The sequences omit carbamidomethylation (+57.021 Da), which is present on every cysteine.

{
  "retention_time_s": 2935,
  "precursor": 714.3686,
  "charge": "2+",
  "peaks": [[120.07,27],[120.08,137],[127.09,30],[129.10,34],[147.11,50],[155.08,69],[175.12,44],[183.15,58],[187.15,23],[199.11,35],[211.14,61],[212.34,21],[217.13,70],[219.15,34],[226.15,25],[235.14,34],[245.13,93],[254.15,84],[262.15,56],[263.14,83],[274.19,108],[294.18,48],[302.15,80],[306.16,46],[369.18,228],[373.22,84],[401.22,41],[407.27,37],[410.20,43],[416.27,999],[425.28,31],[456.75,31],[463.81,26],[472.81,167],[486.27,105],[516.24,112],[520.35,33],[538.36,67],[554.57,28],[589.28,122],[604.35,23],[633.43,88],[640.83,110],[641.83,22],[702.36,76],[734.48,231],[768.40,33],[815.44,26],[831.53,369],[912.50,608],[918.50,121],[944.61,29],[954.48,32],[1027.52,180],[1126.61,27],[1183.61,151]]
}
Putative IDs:
1) FPGVDPLLGPEMR: secure
Elemental formula: C65H102N16O18S | Calculated monoisotopic mass: 1426.7279 Da | Precursor mass error: -3.7 ppm | Share of listed intensity explained: 41% | Bonds covered: 10 of 12
Labelled peaks: 120.08 -> F immonium, 175.12 -> y1, 217.13 -> a2, 245.13 -> b2, 254.15 -> int. PGV, 302.15 -> b3, 306.16 -> y2, 369.18 -> int. PGVD, 373.22 -> a4, 401.22 -> b4, 456.75 -> y8²⁺, 516.24 -> b5, 589.28 -> y5, 640.83 -> y12²⁺, 702.36 -> y6, 815.44 -> y7, 912.50 -> y8, 1027.52 -> y9, 1183.61 -> y11

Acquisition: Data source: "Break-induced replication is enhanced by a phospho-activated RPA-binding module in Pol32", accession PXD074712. The study covers Escherichia coli and Saccharomyces cerevisiae. Recorded for this sample: material: recombinant Trx-Pol32 RBM (aa 248-264) fusion protein expressed in E. coli; treatment: in vitro kinase reaction with TAP-tagged Cdc5. Digest: trypsin. Tandem mass spectra were obtained on Orbitrap Exploris 480 by means of HCD fragmentation.